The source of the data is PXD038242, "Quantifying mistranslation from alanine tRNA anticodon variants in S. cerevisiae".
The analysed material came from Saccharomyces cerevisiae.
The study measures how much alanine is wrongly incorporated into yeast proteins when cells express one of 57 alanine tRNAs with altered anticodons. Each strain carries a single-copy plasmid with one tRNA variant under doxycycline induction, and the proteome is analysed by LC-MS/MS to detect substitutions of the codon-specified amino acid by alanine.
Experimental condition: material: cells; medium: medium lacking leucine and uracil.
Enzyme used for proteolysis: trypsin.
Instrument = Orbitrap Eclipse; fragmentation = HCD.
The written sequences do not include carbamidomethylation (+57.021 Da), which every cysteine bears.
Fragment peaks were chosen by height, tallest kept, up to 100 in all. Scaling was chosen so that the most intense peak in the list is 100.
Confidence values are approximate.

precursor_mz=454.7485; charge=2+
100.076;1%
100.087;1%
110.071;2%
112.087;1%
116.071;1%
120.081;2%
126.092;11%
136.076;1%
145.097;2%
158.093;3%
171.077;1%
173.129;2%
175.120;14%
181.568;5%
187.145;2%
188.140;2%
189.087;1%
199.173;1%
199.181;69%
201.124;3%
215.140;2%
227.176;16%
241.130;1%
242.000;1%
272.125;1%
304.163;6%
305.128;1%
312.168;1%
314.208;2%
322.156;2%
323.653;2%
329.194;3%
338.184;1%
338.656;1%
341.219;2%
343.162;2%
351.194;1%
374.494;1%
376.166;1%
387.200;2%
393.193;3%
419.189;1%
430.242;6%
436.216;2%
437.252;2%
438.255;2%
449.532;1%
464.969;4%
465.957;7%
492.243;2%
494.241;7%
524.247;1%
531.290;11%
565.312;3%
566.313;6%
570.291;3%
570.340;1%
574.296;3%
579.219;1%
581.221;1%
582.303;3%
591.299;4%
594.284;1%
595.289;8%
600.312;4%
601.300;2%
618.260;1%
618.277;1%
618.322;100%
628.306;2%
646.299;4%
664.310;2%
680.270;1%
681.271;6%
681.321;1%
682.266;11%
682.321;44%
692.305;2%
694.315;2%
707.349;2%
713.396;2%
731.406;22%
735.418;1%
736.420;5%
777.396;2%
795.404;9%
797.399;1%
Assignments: 175.12 = y1; 322.16 = y2; 393.19 = y3; 494.24 = y4; 595.29 = y5; 682.32 = y6; 795.40 = y7; 227.18 = b2; 314.21 = b3; 158.09 = y1-17; 305.13 = y2-17; 329.19 = y3-64; 376.17 = y3-17; 430.24 = y4-64; 531.29 = y5-64; 618.32 = y6-64; 664.31 = y6-18; 731.41 = y7-64; 777.40 = y7-18; 199.18 = a2; 112.09 = immonium R-17
Top candidate: ILSTTAM[Oxidation]R - probable or ILSTTSMR - outside chance
More than one peptide fits the precursor and some of the fragments.
Modifications: oxidation on M7
Elemental formula: C37H69N11O13S
Mass error: +3.0 ppm
Share of listed intensity explained: 67%
Protein: 1,3-beta-glucan synthase component FKS1 (FKS1, P38631)
Organism: Saccharomyces cerevisiae
Residues whose order the peaks leave open: none